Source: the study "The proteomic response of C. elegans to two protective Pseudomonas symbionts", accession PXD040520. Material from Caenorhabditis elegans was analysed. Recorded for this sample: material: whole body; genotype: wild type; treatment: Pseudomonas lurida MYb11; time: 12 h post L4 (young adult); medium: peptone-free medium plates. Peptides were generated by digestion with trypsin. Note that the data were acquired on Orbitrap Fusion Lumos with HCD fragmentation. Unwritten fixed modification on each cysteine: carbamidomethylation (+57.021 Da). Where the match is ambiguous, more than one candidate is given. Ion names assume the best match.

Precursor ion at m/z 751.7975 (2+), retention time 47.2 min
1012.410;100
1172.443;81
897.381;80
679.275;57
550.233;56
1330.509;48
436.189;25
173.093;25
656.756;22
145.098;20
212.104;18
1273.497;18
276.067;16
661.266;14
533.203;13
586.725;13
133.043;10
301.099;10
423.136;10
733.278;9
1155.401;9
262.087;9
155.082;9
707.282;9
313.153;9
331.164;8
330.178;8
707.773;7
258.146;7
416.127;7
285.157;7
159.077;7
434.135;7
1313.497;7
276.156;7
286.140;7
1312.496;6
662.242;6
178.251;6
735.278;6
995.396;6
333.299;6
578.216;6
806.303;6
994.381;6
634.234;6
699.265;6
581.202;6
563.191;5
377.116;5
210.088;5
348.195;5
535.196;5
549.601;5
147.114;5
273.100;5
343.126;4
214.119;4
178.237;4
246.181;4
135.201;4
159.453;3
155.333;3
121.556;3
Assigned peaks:
mz,ion
147.11,y1 +K
276.16,y2 +E
436.19,y3 +C
550.23,y4 +N
679.28,y5 +E
897.38,y7 +FA
1012.41,y8 +D
1172.44,y9 +C
586.73,y9^2+
1273.50,y10 +T
1330.51,y11 +G
173.09,b2 +AT
331.16,b4 +GT
258.15,y2-18
533.20,y4-17
661.27,y5-18
578.22,y9-17^2+
1312.50,y11-18
1313.50,y11-17
656.76,y11-18^2+
707.28,y12-18^2+
707.77,y12-17^2+
155.08,b2-18
212.10,b3-18
313.15,b4-18
735.28,b7-18
145.10,a2
159.08,int TG
262.09,int TC
276.07,int CD
377.12,int TCD
423.14,int CDF
434.14,int GTCD
133.04,imm C(cam)
Candidate: ATGTCDFAENCEK
Conf.: 99%
Next best: none close
Mods: only the fixed ones; Molecular formula: C59H91N17O25S2; Cleavages seen: 10 of 12; Taxon: Caenorhabditis elegans